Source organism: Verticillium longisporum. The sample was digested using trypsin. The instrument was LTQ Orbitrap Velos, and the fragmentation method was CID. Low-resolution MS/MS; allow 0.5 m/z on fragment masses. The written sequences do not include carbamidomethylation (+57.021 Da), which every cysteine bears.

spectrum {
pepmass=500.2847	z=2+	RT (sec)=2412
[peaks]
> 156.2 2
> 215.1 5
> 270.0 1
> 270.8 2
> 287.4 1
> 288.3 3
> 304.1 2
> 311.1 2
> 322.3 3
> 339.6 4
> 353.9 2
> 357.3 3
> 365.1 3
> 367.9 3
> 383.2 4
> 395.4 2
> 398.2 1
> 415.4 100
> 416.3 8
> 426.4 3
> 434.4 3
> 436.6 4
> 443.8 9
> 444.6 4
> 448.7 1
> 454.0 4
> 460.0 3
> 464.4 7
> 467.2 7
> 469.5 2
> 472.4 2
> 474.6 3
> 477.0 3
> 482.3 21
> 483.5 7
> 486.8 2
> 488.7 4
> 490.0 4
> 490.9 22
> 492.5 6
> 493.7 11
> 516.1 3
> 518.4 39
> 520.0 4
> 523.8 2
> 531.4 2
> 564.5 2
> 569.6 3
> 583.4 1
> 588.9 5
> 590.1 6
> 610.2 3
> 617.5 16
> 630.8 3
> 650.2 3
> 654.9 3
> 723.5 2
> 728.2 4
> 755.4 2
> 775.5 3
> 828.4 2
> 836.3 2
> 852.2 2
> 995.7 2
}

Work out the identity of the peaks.
y2 = 322.3 | y4 = 518.4 | y5 = 617.5 | y7 2+ = 415.4 | y8 2+ = 443.8 | b4 = 383.2 | b5 = 482.3 | b5 isotope = 483.5

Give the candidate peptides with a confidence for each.
LGPDVPVFR - good, 95%

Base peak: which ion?
You are looking at y7 2+ at m/z 415.4, which corresponds to the last 7 residues (PDVPVFR), charge 2+.

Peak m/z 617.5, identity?
The peak at m/z 617.5 is y5: the last 5 residues (VPVFR), charge 1+.

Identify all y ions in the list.
y2, y4, y5, y7 and y8.